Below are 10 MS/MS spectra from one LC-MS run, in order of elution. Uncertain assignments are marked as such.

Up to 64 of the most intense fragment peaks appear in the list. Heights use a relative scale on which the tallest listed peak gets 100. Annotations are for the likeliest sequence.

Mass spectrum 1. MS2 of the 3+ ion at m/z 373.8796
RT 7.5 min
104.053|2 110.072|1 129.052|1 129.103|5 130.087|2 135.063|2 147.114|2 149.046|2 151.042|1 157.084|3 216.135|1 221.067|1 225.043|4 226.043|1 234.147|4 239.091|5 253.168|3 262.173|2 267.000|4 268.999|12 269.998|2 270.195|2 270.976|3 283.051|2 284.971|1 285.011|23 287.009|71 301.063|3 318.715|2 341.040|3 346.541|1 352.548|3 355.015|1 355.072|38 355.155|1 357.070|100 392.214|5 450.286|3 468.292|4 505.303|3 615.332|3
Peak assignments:
y1	147.114
y2	234.147
y4	392.214
y5	505.303
b2	270.195
b4	468.292
b5	615.332
y1-H2O	129.103
y1-NH3	130.087
y2-H2O	216.135
b2-NH3	253.168
b4-H2O	450.286
precursor-CH4SO 3+	352.548
Imm-M	104.053
Call: IRPTM[Oxidation]IGTSK
How sure: good, 90%
Organism: Saccharomyces cerevisiae

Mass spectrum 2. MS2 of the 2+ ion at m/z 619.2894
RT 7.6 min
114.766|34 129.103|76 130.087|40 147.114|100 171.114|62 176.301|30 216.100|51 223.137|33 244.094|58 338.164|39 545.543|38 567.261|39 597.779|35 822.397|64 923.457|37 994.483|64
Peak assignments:
y1	147.114
y7	822.397
y8	923.457
y9	994.483
b2	244.094
y1-H2O	129.103
y1-NH3	130.087
a2	216.100
Call: NEATPEAEQVK + a sodium ion in place of a proton (+21.982 Da) (site open)
How sure: tentative, 40%

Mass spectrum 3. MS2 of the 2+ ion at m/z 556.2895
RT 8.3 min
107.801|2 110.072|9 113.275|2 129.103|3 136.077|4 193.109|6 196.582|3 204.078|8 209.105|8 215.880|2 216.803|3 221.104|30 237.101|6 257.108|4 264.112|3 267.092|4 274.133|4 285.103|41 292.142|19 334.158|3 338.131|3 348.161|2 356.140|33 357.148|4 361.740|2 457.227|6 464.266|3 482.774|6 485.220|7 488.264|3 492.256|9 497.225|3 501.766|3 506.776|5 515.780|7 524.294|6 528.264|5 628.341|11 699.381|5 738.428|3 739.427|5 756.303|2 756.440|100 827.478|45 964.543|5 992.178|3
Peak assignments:
y7	756.440
y8	827.478
y9	964.543
y9 2+	482.774
b2	285.103
b3	356.140
y1-H2O	129.103
y7-H2O	738.428
b2-CH4SO	221.104
b2-H2O	267.092
b3-CH4SO	292.142
b3-H2O	338.131
a2	257.108
precursor-CH4SO 2+	524.294
internal HA	209.105
Imm-H	110.072
Call: M[Oxidation]HAPSARPTK
How sure: fair, 65%

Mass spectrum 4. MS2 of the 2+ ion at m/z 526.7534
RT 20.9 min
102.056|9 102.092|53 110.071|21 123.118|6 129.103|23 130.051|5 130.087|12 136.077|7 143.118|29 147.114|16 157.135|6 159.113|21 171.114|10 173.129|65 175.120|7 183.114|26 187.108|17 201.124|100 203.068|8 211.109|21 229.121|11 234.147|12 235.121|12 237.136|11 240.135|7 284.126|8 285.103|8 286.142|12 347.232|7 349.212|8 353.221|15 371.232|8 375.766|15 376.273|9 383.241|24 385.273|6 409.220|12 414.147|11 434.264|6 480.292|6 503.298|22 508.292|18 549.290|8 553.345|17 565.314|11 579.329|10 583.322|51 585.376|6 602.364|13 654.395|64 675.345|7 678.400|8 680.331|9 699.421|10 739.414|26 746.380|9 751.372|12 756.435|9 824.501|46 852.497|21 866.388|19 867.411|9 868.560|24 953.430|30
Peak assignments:
y1	147.114
y2	234.147
y3	347.232
y4	434.264
y5	549.290
y6	680.331
y7	751.372
y8	866.388
y9	953.430
b2	187.108
y1-H2O	129.103
y1-NH3	130.087
b3-H2O	284.126
a2	159.113
Call: VSDAMDSLSK
How sure: firm, 99%
Organism: Saccharomyces cerevisiae

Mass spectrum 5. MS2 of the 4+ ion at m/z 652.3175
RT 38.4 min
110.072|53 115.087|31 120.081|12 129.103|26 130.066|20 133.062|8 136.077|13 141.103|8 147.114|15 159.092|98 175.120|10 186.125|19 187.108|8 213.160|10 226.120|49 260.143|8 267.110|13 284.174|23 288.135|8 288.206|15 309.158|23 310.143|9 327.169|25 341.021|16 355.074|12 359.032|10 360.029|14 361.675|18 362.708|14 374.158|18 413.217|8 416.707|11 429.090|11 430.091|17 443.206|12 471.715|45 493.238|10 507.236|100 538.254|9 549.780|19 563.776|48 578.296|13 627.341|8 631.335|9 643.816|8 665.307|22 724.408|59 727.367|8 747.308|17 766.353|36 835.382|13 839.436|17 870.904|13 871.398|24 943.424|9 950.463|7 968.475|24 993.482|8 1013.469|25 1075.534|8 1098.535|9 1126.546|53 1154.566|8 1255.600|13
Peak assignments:
y1	147.114
y2	284.174
y3	413.217
y5	627.341
y6	724.408
y6 2+	362.708
y7	839.436
y8	968.475
y9	1154.566
y10	1255.600
b6 2+	361.675
b7 2+	443.206
b8 2+	471.715
b9	1013.469
b9 2+	507.236
b10	1126.546
b10 2+	563.776
y1-H2O	129.103
y8-H2O	950.463
internal PQ	226.120
internal TW-CO	260.143
internal EH	267.110
internal TW	288.135
internal PQT-H2O	309.158
internal PQT	327.169
internal PTIEH	578.296
Imm-H	110.072
Imm-Y	136.077
Imm-W	159.092
Call: HGYIHNYGAIPQTWEDPTIEHK
How sure: firm, 99%
Organism: Saccharomyces cerevisiae

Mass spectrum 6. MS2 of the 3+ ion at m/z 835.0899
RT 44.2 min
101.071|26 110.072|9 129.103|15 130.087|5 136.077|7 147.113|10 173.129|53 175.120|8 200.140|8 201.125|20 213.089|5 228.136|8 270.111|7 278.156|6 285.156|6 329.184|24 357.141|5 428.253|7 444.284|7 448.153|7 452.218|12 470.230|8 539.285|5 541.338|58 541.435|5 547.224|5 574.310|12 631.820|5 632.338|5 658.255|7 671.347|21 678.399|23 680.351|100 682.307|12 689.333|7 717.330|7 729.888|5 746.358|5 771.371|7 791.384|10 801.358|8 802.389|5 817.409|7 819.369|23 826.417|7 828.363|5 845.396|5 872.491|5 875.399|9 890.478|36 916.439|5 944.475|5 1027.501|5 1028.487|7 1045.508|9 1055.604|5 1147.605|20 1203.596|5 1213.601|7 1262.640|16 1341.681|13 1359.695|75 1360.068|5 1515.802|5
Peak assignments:
y1	147.113
y4	444.284
y5	541.338
y6	678.399
y8	890.478
y11	1147.605
y11 2+	574.310
y12	1262.640
y12 2+	631.820
y13	1359.695
y13 2+	680.351
y14 2+	729.888
y15	1515.802
b2	201.125
b3	329.184
b4	428.253
b6	689.333
b7	746.358
b8	875.399
b10	1045.508
y1-H2O	129.103
y1-NH3	130.087
y13-H2O	1341.681
y13-H2O 2+	671.347
b10-H2O	1027.501
b10-NH3	1028.487
a2	173.129
internal VQ-CO	200.140
internal PN[Deamidated]	213.089
internal VQ	228.136
internal PN[Deamidated]G	270.111
internal PN[Deamidated]GS	357.141
internal NM[Oxidation]GE	448.153
internal PN[Deamidated]GSL	470.230
Imm-Q	101.071
Imm-H	110.072
Call: TVQVNM[Oxidation]GELGVPN[Deamidated]GSLPDHPPTVK
How sure: firm, 99%
Organism: Saccharomyces cerevisiae

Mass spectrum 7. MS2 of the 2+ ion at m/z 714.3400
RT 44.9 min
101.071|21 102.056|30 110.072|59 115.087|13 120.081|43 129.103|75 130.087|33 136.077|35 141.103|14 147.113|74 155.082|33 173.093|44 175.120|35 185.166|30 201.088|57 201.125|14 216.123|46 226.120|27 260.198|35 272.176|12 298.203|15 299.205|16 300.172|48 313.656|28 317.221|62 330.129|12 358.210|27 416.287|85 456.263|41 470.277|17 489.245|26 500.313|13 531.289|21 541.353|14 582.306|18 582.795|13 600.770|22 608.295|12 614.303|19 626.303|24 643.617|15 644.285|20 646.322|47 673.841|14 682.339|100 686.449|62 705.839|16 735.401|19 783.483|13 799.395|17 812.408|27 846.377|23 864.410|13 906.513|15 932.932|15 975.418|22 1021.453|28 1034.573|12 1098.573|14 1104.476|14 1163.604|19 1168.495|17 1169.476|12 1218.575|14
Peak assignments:
y1	147.113
y2	260.198
y7	799.395
y11 2+	614.303
b2	201.088
b3	330.129
b10	1021.453
b11	1168.495
y1-H2O	129.103
y1-NH3	130.087
y7-CH4SO	735.401
y11-CH4SO	1163.604
y11-CH4SO 2+	582.306
a2	173.093
precursor-CH4SO 2+	682.339
precursor-NH3 2+	705.839
Imm-E	102.056
Call: AEEEGIAAVEM[Oxidation]LK with a sodium ion in place of a proton (+21.982 Da); the site is not settled
How sure: good, 90%
Organism: Saccharomyces cerevisiae

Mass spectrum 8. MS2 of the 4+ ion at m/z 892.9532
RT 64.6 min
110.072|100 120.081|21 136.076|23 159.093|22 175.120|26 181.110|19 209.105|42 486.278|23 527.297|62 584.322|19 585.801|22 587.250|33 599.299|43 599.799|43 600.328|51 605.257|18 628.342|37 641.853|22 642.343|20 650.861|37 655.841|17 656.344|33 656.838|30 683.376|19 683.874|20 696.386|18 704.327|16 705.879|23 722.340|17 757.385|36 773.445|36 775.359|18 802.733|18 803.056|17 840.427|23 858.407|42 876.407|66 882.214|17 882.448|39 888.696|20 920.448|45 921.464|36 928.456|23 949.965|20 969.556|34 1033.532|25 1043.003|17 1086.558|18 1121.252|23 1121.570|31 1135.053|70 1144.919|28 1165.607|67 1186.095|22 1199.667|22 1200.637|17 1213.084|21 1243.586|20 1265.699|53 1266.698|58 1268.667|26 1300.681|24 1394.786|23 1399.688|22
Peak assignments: none made
Call: not identified

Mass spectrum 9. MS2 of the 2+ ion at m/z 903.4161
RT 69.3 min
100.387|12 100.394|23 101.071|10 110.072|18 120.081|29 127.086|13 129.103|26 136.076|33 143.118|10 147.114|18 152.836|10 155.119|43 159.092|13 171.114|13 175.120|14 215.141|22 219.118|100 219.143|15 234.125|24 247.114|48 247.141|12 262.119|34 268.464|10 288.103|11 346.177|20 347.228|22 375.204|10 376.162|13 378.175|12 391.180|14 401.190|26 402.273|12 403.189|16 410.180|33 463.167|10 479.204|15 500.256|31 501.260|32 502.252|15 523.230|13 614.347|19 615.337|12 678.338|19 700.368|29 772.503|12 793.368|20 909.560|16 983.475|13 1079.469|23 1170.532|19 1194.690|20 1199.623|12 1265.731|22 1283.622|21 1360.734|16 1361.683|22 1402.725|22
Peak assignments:
y1	147.114
y3	391.180
y6	678.338
y7	793.368
y10	1170.532
y11	1283.622
b2	262.119
b3	376.162
b4	523.230
y1-H2O	129.103
a2	234.125
internal NFL	375.204
internal N[Deamidated]SSI	403.189
Imm-F	120.081
Imm-Y	136.076
Call: NFNFLYDVN[Deamidated]SSIEDK
How sure: firm, 98%
Organism: Saccharomyces cerevisiae

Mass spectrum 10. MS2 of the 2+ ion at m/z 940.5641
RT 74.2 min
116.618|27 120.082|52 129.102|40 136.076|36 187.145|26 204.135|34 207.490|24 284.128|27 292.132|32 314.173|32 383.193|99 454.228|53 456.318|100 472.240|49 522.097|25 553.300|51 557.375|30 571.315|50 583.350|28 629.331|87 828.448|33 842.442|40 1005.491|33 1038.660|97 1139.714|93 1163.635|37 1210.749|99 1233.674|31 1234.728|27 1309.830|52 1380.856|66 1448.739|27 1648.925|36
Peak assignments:
y4	456.318
y5	557.375
y10	1038.660
y11	1139.714
y12	1210.749
y13	1309.830
y14	1380.856
b3	314.173
b6	571.315
y1-H2O	129.102
b4-H2O	383.193
b6-H2O	553.300
internal PTGLLT	583.350
Call: VDVSVAVATPTGLLTPIVK
How sure: good, 90%
Organism: Saccharomyces cerevisiae

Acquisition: Organism: Saccharomyces cerevisiae. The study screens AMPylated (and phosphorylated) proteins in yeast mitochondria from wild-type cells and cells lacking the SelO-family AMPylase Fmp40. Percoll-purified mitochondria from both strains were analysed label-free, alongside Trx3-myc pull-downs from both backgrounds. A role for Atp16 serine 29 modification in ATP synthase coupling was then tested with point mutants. Experimental condition: material: mitochondria; genotype: fmp40 deletion; method: Orbitrap Exploris 480, DDA positive mode. Digestion of the proteins employed trypsin. The technique used to fragment the peptides was HCD.